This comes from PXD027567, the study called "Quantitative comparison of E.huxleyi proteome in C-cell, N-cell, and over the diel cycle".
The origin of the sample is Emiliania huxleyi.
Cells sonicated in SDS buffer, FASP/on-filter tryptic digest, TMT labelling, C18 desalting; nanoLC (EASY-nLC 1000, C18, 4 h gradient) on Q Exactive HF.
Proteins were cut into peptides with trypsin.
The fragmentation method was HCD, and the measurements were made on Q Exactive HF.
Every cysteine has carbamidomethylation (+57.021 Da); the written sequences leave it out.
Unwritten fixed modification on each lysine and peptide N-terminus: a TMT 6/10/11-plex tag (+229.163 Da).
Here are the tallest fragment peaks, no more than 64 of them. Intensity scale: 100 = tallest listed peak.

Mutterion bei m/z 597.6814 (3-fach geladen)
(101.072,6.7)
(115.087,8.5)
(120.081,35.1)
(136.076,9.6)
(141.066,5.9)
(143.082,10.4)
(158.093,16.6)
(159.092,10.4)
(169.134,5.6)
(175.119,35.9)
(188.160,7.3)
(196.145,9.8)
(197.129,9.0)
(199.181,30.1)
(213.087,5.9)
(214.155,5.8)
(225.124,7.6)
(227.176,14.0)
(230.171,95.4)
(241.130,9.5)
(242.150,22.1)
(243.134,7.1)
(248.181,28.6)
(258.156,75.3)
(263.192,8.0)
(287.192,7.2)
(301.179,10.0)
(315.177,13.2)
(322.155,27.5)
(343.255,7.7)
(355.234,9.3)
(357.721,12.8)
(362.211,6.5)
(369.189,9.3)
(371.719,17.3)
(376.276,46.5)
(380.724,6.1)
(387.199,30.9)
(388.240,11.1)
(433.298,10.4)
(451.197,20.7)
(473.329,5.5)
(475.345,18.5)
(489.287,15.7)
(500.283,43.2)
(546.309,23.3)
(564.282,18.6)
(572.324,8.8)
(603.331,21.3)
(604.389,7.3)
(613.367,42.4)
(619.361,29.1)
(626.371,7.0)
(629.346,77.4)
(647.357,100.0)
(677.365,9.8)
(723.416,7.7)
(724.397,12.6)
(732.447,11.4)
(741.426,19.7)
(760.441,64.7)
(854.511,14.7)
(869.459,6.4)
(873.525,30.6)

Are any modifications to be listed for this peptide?
Yes. Present: oxidation on M13.

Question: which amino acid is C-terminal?
Arginine (R)

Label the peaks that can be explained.
b5 647.357 | intact tag 230.171 | b5-H2O 629.346 | y2-CH4SO 258.156 | b6 760.441 | y4-CH4SO 500.283 | y5-CH4SO 613.367 | y1 175.119 | y3-CH4SO 387.199 | b7 873.525 | a5 619.361 | y2 322.155 | b4 546.309 | y3 451.197 | y6-CH4SO 741.426 | y4 564.282 | y1-NH3 158.093 | b3 489.287 | y7-CH4SO 854.511 | a6 732.447 | b2 388.240 | y5 677.365 | int(LLQ) 355.234 | b1 287.192 | imm Q 101.072

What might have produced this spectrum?
GTTGTILLQLLEM(+15.99)R
Confidence in the match: 99%

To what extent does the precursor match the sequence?
Calculated m/z 597.6798 implies an error of +2.7 ppm.

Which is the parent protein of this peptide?
Small ribosomal subunit protein uS4c (rps4, Q4G3A4), residues 78 to 91.

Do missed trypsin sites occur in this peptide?
Missed cleavages: none.